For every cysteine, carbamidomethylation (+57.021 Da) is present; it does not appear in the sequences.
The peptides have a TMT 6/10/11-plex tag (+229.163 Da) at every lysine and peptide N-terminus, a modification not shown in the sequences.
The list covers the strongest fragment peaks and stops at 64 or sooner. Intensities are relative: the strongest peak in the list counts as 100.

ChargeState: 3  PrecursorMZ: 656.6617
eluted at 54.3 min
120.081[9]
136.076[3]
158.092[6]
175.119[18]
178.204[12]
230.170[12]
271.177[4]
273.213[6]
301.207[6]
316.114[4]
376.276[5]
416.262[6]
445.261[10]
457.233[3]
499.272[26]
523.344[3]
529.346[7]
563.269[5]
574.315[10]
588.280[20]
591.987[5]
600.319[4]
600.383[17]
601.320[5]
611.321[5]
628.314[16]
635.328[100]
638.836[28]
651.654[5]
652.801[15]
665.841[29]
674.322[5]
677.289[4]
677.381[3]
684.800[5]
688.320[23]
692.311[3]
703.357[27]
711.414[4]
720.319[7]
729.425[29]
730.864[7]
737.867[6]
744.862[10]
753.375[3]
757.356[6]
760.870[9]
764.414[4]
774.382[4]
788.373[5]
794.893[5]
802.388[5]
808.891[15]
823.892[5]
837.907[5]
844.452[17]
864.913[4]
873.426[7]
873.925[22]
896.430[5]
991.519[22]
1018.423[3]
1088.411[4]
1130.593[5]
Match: AM(ox)DEERFDEAIQLR (secure)
PTMs: oxidation on M2
Theoretical neutral mass: 1966.9621 Da
Precursor error: +0.6 ppm
Bonds covered: 12 of 13
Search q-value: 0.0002
Protein: ATP-dependent 6-phosphofructokinase, liver type (Pfkl, P12382)
Neutral mass: 1966.963 Da
Residues the ladder does not order: Q12-L13
Ions assigned:
ion	m/z
immonium F	120.08
y(1)-NH3	158.09
y(1)	175.12
tag ion	230.17
y(2)-NH3	271.18
a(1)	273.21
b(1)	301.21
int DEA	316.11
y(3)	416.26
b(3)-CH4SO	499.27
y(4)	529.35
b(3)	563.27
y(9)²⁺	574.32
y(5)	600.38
b(4)-CH4SO	628.31
p-CH4SO³⁺	635.33
y(10)²⁺	638.84
b(9)²⁺	684.80
b(4)	692.31
y(11)²⁺	703.36
y(6)-H2O	711.41
b(10)²⁺	720.32
y(6)	729.43
b(5)-CH4SO	757.36
y(12)²⁺	760.87
y(7)	844.45
y(8)	991.52
y(9)-NH3	1130.59

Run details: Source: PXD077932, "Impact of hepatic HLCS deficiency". The specimen is from Mus musculus. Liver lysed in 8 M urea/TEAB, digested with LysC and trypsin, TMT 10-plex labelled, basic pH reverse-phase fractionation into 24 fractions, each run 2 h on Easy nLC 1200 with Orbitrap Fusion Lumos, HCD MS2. Conditions of this sample: run type: fraction series; material: liver; genotype: Hlcs floxed; time: 24 h fasted; tmt mix: eGFP-injected control and iCre-injected Hlcs liver knockout; fraction: 6. For digestion, trypsin was used. Instrument and fragmentation method: Orbitrap Fusion Lumos, HCD.